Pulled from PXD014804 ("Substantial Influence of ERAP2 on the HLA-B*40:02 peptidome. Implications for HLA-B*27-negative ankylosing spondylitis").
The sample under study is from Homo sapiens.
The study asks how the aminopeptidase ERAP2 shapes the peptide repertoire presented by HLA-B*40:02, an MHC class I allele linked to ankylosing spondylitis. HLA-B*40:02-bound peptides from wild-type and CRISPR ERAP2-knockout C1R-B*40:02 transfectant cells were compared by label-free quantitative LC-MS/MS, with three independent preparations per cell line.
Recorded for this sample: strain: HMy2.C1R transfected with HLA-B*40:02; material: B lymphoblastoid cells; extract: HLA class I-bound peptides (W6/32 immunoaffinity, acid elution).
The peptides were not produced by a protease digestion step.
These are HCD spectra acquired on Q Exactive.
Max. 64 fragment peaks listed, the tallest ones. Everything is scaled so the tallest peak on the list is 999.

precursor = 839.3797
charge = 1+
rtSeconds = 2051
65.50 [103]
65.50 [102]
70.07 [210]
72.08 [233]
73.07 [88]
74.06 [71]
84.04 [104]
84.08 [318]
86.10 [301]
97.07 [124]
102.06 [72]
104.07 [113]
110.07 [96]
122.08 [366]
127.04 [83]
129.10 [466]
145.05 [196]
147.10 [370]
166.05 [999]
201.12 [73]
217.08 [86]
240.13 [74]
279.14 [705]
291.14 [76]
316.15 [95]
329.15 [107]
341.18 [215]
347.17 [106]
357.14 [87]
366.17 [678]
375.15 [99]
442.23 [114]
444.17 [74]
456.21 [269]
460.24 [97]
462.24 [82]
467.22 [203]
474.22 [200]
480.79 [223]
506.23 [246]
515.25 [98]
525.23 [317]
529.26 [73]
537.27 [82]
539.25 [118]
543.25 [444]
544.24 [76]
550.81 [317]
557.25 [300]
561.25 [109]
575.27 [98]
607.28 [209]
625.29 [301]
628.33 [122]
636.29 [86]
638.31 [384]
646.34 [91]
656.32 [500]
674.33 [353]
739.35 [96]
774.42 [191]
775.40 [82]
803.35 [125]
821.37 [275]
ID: VDTGTSLM(ox)
Match confidence: 99%
Mods: oxidation on M8
Chemical formula: C33H58N8O15S
Matched intensity: 51%
Bonds covered: 6 of 7
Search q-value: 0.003
Protein match: Cathepsin D (CTSD, P07339)
Protein positions: 294-301
Taxon: Homo sapiens
Observed mass: 838.372 Da
Assigned peaks: 166.05 -> y1, 279.14 -> y2, 366.17 -> y3, 467.22 -> y4, 625.29 -> y6, 316.15 -> b3, 474.22 -> b5, 561.25 -> b6, 674.33 -> b7, 102.06 -> y1-CH4SO, 460.24 -> y5-CH4SO, 506.23 -> y5-H2O, 607.28 -> y6-H2O, 456.21 -> b5-H2O, 543.25 -> b6-H2O, 656.32 -> b7-H2O, 646.34 -> a7, 821.37 -> precursor-H2O, 201.12 -> int SL, 217.08 -> int DT, 375.15 -> int DTGT, 72.08 -> imm V, 74.06 -> imm T, 86.10 -> imm L/I